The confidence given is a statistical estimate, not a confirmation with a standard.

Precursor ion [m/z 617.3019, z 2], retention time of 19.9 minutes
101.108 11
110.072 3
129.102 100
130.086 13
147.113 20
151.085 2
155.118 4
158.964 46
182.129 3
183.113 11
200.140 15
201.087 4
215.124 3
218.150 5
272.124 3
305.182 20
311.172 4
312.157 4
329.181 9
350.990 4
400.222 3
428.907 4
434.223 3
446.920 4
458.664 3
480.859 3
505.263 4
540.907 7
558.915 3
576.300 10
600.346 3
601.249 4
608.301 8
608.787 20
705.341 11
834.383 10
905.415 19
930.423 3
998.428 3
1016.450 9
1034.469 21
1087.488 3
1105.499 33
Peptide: KAEAEEAAESAK
Probability: 99%
PTMs: none
Calculated monoisotopic mass: 1232.5885 Da
Precursor mass error: +0.6 ppm
Bond coverage: 11 of 11
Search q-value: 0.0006
Observed mass: 1232.589 Da
Assigned peaks: a1 101.11, y1-H2O 129.10, y1-NH3 130.09, y1 147.11, b2-H2O 182.13, b2-NH3 183.11, b2 200.14, int AE 201.09, y2 218.15, int AEA 272.12, y3 305.18, b3-H2O 311.17, b3-NH3 312.16, b3 329.18, b4 400.22, y4 434.22, y5 505.26, y6 576.30, prec-H2O++ 608.30, prec-NH3++ 608.79, y7 705.34, y8 834.38, y9 905.42, b10-H2O 998.43, b10 1016.45, y10 1034.47, b11 1087.49, y11 1105.50

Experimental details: Sample: Arabidopsis thaliana. Conditions of this sample: material: seedling nuclei; time: 10 days old; genotype: DEK3 T313D-GFP (phospho-mimic); treatment: GFP immunoprecipitation; extract: anti-GFP pull-down of cross-linked nuclear extract. Protease: trypsin. Which instrument and fragmentation? Q Exactive and HCD.